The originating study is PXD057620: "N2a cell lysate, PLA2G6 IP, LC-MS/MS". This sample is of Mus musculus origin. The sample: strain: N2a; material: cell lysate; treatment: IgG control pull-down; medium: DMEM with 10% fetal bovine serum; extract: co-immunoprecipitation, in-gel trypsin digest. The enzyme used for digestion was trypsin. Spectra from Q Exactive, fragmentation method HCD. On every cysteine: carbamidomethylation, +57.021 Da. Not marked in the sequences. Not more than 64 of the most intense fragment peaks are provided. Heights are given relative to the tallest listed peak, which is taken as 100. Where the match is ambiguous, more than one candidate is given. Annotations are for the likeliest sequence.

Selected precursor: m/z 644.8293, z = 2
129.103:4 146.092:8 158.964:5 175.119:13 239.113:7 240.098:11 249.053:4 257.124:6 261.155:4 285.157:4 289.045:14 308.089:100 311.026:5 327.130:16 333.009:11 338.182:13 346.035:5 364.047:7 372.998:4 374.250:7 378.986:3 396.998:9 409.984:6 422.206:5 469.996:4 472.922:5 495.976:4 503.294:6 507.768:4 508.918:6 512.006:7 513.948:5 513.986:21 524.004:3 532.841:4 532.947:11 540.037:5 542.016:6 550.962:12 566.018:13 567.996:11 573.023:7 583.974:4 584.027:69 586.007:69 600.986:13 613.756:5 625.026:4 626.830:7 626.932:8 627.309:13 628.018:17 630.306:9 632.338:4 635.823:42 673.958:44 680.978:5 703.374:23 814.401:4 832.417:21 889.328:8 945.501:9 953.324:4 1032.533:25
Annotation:
175.119: y1
374.250: y3
503.294: y4
632.338: y5
703.374: y6
832.417: y7
945.501: y8
1032.533: y9
257.124: b2
814.401: y7-H2O
507.768: y9-H2O++
239.113: b2-H2O
240.098: b2-NH3
327.130: b3-NH3
635.823: p-H2O++
Likeliest peptide: QQSLEAEEAKR
Chance of being right: 99%
Mods: none; Molecular formula: C52H89N17O21; Theoretical neutral mass: 1287.6419 Da; Precursor error: +1.7 ppm; Share of listed intensity explained: 25%; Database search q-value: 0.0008